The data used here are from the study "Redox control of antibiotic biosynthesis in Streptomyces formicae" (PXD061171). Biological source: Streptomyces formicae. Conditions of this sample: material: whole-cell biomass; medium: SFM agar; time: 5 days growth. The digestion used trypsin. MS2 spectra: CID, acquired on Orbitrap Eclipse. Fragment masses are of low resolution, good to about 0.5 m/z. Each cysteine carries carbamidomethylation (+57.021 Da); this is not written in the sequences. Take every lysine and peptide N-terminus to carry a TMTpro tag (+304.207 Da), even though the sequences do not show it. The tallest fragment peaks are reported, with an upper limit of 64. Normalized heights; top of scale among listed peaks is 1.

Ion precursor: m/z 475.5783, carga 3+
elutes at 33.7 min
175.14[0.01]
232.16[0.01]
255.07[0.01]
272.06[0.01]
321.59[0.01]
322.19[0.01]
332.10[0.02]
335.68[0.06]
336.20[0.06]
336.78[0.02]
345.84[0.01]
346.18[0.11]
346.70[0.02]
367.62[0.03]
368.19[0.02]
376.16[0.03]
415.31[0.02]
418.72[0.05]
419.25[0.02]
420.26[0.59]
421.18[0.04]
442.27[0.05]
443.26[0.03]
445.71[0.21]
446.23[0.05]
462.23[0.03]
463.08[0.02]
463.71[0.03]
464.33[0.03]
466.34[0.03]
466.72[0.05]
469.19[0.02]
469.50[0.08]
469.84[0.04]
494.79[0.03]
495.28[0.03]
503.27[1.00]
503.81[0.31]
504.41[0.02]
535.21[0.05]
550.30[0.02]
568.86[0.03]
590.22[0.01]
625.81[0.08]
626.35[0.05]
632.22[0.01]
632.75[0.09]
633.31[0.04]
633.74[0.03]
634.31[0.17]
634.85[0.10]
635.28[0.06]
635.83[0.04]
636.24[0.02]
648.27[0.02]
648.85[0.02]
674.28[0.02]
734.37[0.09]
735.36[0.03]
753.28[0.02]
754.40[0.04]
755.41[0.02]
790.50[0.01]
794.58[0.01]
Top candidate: DDRPSGGFNR - confident, 99%
Calculated monoisotopic mass: 1423.7129 Da; Share of listed intensity explained: 55%; Cleavages seen: 6 of 9; Protein's organism: Streptomyces formicae; Precursor neutral mass: 1423.713 Da; Residues whose order the peaks leave open: P4-G6, G7-F8
Annotated peaks: b3++ = 346.18, b1 = 420.26, b1 13C = 421.18, y8++ = 445.71, b6++ = 466.72, parent-H2O+++ = 469.50, y9++ = 503.27, b2 = 535.21, b8++ = 568.86, b9++ = 625.81, y7 = 734.37, y7 13C = 735.36